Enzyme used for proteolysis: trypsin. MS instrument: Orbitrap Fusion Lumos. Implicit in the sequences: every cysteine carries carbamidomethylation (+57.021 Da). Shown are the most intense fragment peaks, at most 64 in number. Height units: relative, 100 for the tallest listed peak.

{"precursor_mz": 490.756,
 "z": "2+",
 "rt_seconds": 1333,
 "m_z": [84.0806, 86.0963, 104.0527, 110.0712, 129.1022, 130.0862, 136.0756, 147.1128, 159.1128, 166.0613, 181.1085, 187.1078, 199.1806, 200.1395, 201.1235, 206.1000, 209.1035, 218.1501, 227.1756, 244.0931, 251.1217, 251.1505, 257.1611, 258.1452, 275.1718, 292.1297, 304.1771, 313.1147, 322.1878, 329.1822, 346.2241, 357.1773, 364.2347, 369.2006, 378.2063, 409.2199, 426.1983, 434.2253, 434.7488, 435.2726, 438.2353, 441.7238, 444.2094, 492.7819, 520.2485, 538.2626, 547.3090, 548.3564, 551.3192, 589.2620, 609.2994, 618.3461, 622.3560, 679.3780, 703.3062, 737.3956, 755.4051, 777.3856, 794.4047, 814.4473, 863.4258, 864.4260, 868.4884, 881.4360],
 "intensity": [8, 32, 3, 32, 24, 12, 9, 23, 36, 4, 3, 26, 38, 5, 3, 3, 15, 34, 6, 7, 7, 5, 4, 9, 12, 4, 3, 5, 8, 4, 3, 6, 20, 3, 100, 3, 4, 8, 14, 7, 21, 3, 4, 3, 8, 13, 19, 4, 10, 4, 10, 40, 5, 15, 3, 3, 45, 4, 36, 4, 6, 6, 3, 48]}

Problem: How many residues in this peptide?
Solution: Its length is 9 residues.

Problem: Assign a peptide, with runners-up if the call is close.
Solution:
* VSDGALYQK | 99%

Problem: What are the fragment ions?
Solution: 84.0806 = imm(K-NH3); 86.0963 = imm(L/I); 129.1022 = y1-H2O; 130.0862 = y1-NH3; 136.0756 = imm(Y); 147.1128 = y1; 159.1128 = a2; 187.1078 = b2; 244.0931 = internal DGA; 257.1611 = y2-H2O; 258.1452 = y2-NH3; 275.1718 = y2; 357.1773 = internal DGAL; 438.2353 = y3; 551.3192 = y4; 622.3560 = y5; 679.3780 = y6; 777.3856 = y7-NH3; 794.4047 = y7; 863.4258 = y8-H2O; 881.4360 = y8
Apparently also in the isolation window: IIHALSEAK, charge 2, m/z 491.29; its peaks: 218.1501 = y2; 227.1756 = b2; 364.2347 = b3; 434.2253 = y4; 435.2726 = b4; 547.3090 = y5; 548.3564 = b5; 618.3461 = y6; 755.4051 = y7; 868.4884 = y8